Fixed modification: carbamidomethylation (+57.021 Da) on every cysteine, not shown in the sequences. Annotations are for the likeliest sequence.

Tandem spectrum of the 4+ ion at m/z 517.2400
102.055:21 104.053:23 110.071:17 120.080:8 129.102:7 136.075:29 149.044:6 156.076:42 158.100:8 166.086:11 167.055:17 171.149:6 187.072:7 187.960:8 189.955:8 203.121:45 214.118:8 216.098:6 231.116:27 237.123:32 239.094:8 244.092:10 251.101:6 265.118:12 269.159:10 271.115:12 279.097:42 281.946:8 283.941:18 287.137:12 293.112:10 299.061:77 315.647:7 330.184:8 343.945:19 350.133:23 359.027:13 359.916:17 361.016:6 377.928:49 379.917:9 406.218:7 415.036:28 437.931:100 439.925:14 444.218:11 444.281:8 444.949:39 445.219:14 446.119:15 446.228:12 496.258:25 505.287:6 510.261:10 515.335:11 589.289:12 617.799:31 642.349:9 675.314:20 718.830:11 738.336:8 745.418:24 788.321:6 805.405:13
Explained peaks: imm(E) at 102.055, imm(M) at 104.053, imm(H) at 110.071, y3^3 at 136.075, y1 at 156.076, a2 at 203.121, b2 at 231.116, internal GGQ(deam) at 244.092, y2 at 269.159, b3 at 330.184, y3 at 406.218, y8^2 at 496.258, y4 at 505.287, y10^2 at 589.289, y11^2 at 617.799, y5 at 642.349, y12^2 at 675.314, y13^2 at 718.830, y14-18^2 at 738.336, y6 at 805.405
Peptide: MVVNEGSDGGQ(deam)SVYHVHLH (prob. 99%)
PTMs: deamidation on Q11
Theoretical neutral mass: 2064.9323 Da
Mass error: -0.7 ppm
Precursor neutral mass: 2064.931 Da
Order not fixed by the main ion series: M1-V2, N4-G6, G10-Q11, S12-V13

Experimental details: The biological material was derived from Homo sapiens. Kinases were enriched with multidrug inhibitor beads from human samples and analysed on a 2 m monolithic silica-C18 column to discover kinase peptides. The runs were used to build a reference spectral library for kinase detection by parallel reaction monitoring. Experimental condition: extract: multidrug inhibitor bead kinase enrichment; method: 2 m monolithic silica-C18 column, Q Exactive. How were the ions fragmented? By HCD.